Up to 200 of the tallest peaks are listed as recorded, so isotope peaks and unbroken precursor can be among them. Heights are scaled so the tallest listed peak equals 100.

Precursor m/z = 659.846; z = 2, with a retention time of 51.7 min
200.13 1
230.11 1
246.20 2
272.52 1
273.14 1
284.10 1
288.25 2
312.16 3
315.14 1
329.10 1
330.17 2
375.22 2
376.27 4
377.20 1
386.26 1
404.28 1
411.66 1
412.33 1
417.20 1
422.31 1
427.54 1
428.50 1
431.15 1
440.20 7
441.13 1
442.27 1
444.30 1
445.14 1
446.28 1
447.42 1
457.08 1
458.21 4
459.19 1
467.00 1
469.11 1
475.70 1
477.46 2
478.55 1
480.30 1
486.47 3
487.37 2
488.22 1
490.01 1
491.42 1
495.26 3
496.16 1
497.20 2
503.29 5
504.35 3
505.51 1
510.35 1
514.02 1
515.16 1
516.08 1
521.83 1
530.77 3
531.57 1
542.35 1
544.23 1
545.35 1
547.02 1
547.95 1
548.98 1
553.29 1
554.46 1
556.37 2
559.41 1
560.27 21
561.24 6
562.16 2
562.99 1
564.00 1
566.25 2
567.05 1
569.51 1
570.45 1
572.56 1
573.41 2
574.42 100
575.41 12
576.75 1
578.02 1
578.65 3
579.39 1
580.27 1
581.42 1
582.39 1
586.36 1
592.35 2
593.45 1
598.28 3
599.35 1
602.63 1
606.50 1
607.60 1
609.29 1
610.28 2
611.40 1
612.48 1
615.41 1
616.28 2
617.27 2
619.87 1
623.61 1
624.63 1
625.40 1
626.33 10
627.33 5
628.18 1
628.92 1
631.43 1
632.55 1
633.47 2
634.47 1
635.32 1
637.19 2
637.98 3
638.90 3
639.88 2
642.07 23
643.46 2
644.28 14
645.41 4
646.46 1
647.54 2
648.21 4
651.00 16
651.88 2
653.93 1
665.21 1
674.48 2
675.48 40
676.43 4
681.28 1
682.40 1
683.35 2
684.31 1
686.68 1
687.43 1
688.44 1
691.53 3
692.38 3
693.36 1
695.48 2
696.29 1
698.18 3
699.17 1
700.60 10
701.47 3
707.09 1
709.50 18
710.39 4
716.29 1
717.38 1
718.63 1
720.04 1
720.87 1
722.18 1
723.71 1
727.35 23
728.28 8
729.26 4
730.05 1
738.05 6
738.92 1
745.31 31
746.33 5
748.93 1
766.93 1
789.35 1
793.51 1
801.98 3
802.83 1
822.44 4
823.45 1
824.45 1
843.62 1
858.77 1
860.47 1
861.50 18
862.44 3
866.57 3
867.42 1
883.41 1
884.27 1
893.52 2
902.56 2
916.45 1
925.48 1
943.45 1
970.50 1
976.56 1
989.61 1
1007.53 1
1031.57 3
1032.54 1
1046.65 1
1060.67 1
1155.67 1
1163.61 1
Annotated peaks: y3 574.42 | y4 675.48 | b6 745.31 | b6-H2O 727.35 | y5 861.50 | precursor-H2O++ 651.00 | b5 644.28 | y3 13C 575.41 | b5-H2O 626.33 | b4-H2O 440.20 | b6 13C 746.33 | y4 13C 676.43 | b4 458.21 | b5 13C 645.41 | y1 376.27 | y7++ 530.77 | y6++ 495.26 | y5 13C 862.44 | b3-H2O 312.16 | a5 616.28 | y2 477.46 | b4 13C 459.19 | y1 13C 377.20 | b4-H2O 13C 441.13 | y2 13C 478.55
Match: EEAQWTPTK[+229.1629] - high
Modifications: a TMT 6/10/11-plex tag on K9
Elemental formula: C56[13C]4H92N13[15N]O19
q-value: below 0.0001
Protein: Centrosomal protein of 170 kDa (CEP170, Q5SW79)
Location: 755-763
Protein's organism: Homo sapiens
Measured neutral mass: 1317.677 Da
Residues whose order the peaks leave open: none

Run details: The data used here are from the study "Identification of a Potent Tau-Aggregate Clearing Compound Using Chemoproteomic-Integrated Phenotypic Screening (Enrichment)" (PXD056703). Organism of origin: Homo sapiens. Proteins were subjected to digestion with trypsin. Recorded with CID fragmentation (instrument: Orbitrap Fusion Lumos). Fragments were measured at unit resolution, so match them within 0.5 m/z.